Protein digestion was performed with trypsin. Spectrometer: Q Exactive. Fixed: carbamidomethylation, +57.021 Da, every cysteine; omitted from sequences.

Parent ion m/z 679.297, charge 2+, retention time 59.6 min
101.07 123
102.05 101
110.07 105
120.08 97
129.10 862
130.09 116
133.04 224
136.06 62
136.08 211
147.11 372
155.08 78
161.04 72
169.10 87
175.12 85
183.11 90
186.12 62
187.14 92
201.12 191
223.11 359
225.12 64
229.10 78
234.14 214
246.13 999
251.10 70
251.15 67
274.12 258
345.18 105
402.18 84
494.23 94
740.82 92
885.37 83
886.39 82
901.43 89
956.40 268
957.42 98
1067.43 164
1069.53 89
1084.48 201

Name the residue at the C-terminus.
K (lysine).

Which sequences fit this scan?
CLQANNYMESK - firm, 99%

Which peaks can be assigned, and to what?
| m/z | ion |
|---|---|
| 101.07 | imm. Q |
| 102.05 | imm. E |
| 129.10 | y1-H2O |
| 130.09 | y1-NH3 |
| 133.04 | a1 |
| 136.08 | imm. Y |
| 147.11 | y1 |
| 234.14 | y2 |
| 246.13 | a2 |
| 274.12 | b2 |
| 345.18 | y3-H2O |
| 402.18 | b3 |
| 494.23 | y4 |
| 885.37 | y7 |
| 956.40 | y8 |
| 1067.43 | y9-NH3 |
| 1084.48 | y9 |

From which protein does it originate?
Cx9C motif-containing protein 4 (MTCP1NB, F6QM91, Macaca mulatta), residues 17 to 27.

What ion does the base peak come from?
m/z 246.13 is labelled a2, which refers to the first 2 residues (CL), charge 1+, minus CO.